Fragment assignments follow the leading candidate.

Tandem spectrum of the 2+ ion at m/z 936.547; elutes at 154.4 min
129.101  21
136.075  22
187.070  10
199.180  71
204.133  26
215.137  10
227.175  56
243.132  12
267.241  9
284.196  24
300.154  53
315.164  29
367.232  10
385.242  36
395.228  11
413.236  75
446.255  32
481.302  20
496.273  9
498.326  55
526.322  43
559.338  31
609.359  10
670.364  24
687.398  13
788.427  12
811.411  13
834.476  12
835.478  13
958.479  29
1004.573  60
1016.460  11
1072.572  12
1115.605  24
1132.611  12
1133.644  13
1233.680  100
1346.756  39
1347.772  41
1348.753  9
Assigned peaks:
129.101  y1-H2O
187.070  internal-EG
199.180  a2
204.133  y2
215.137  internal-IT
227.175  b2
243.132  internal-LE
284.196  internal-GLI
300.154  internal-LEG
315.164  y3-H2O
385.242  a4
395.228  b4-H2O
413.236  b4
446.255  y4
498.326  a5
526.322  b5
559.338  y5
670.364  y6-NH3
687.398  y6
834.476  y7
835.478  y7 isotope
1004.573  y9
1115.605  y10-NH3
1132.611  y10
1233.680  y11
1346.756  y12
Rank 1: LLEGLITQGLFQLLEGK
Estimated confidence: 98%
Chemical formula: C87H146N20O25 | Calculated mass: 1871.0768 Da | Matched intensity: 80% | Source protein: ATPeV1E (MEDL_6893, A0A8S3Q8I9) | Taxon: Mytilus edulis | Precursor neutral mass: 1871.079 Da | Residues whose order the peaks leave open: E3-G4, G9-L10, L14-E15, G16-K17

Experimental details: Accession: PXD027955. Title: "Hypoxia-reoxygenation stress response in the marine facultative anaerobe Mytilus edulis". The sample derives from Mytilus edulis. The study tests how isolated mitochondria of the blue mussel respond to acute hypoxia-reoxygenation stress (10 min anoxia then 15 min reoxygenation) compared with normoxic controls. Enriched mitochondrial phosphoproteins were analysed by label-free LC-MS/MS in five biological replicates per condition. Experimental condition: material: digestive gland mitochondria; extract: phosphoprotein enrichment; treatment: hypoxia-reoxygenation (10 min anoxia, 15 min reoxygenation). Digestion: trypsin. Instrument used: Q Exactive.